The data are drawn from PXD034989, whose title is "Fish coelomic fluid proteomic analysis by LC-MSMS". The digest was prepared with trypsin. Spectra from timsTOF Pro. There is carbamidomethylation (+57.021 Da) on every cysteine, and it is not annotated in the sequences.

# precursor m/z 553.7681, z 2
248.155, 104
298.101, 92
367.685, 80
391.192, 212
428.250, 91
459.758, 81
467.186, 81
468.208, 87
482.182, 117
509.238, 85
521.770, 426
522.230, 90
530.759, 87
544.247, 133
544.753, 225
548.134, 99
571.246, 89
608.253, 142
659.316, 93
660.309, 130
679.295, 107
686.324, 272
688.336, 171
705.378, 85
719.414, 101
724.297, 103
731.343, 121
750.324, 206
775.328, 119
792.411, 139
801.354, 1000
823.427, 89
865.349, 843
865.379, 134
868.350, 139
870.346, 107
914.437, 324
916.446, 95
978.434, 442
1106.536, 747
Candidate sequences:
1. KIDAAM[Oxidation]CGPK: 98%
Chemical formula: C45H79N13O15S2 | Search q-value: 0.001 | Residues whose order the peaks leave open: M6-K10
Ion assignments: 801.354 y8-CH4SO; 865.349 y8; 1106.536 precursor; 978.434 y9; 521.770 precursor-CH4SO²⁺; 914.437 y9-CH4SO; 686.324 y7-CH4SO; 750.324 y7; 608.253 y5; 679.295 y6; 428.250 b4